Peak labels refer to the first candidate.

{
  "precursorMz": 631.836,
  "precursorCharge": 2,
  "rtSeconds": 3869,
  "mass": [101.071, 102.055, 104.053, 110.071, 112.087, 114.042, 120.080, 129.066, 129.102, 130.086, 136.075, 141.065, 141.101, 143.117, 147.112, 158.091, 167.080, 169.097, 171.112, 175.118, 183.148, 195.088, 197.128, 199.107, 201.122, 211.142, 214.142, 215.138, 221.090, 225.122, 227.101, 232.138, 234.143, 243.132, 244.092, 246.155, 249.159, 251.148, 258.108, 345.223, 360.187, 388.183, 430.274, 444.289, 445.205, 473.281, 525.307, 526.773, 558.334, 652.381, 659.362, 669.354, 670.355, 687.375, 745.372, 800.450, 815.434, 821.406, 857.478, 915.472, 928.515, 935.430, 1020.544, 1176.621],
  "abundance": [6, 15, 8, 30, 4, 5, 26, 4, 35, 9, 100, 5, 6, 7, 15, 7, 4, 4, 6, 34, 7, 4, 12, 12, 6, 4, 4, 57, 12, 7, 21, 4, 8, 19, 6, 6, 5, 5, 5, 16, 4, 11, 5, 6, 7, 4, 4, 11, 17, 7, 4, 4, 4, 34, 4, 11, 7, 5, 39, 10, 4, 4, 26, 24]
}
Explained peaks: 175.12 = y1 +R | 246.16 = y2 +A | 345.22 = y3 +V | 444.29 = y4 +V | 558.33 = y5 +N | 687.38 = y6 +E | 800.45 = y7 +L | 857.48 = y8 +G | 1020.54 = y9 +Y | 243.13 = b2 +EL | 158.09 = y1-NH3 | 670.36 = y6-NH3 | 225.12 = b2-H2O | 388.18 = b3-H2O | 445.21 = b4-H2O | 102.06 = a1 | 215.14 = a2 | 143.12 = internal-GL-CO | 171.11 = internal-GL | 221.09 = internal-YG | 244.09 = internal-EN | 112.09 = imm R-NH3 | 136.08 = imm Y
Proposed peptides:
  ELYGLENVVAR	99%
Modifications: none | Molecular formula: C56H91N15O18 | Explained intensity: 56% | Cleavages seen: 9 of 10

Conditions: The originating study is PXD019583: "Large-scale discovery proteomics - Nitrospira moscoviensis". The sample is from Nitrospira moscoviensis. Experimental condition: run type: fraction series; strain: M-1; genome: NZ_CP011801.1; material: cells; medium: NOB mineral salts medium with nitrite; setting: membrane bioreactor, steady state; extract: soluble protein fraction, high pH reversed-phase fractionated; fraction: high pH fraction 4. The proteins were cleaved with trypsin. Acquired on Q Exactive.